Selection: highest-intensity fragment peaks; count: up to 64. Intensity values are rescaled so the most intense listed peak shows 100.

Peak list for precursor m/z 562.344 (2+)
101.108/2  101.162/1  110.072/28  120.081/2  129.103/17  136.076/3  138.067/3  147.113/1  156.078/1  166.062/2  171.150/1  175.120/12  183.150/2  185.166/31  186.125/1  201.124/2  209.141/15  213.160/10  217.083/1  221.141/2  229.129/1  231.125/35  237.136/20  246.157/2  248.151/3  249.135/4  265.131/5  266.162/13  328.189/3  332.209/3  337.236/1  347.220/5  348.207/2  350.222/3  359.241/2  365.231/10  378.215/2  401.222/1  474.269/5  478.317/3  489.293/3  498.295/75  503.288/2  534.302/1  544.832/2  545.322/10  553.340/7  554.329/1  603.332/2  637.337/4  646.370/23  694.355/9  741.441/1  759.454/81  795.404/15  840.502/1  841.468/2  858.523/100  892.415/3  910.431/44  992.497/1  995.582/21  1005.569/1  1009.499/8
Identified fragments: 175.120: y1, 246.157: y2, 359.241: y3, 545.322: y4, 646.370: y5, 759.454: y6, 858.523: y7, 995.582: y8, 498.295: y8++, 266.162: b2, 365.231: b3, 478.317: b4, 229.129: y2-NH3, 741.441: y6-H2O, 489.293: y8-H2O++, 248.151: b2-H2O, 249.135: b2-NH3, 347.220: b3-H2O, 348.207: b3-NH3, 101.108: a1, 337.236: a3, 553.340: p-H2O++, 209.141: int HV-CO, 237.136: int HV, 350.222: int HVL, 401.222: int LTW, 110.072: immonium H
Assignment: KHVLTWLAR
Assignment confidence: 99%
Mods: none | Calculated monoisotopic mass: 1122.6662 Da | Intensity explained: 66% | From protein: DAK2 domain protein (DVU_0980, Q72DE9) | Taxon: Nitratidesulfovibrio vulgaris | Measured neutral mass: 1122.673 Da | Stretches of unproven order: none
Apparently also in the isolation window: IVDTGYGIER (2+), giving 213.160: b2, 328.189: b3, 474.269: y4, 637.337: y5, 694.355: y6, 795.404: y7, 910.431: y8, 1009.499: y9

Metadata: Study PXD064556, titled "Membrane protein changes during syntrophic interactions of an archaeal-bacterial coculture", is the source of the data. Species listed for the study: Nitratidesulfovibrio vulgaris str. Hildenborough and Methanococcus maripaludis S2. Recorded for this sample: material: whole cells; medium: CCMA medium, anaerobic, 37 °C; time: stationary phase. Protein cleavage by trypsin. The fragmentation method was HCD, and the measurements were made on Orbitrap Exploris 480.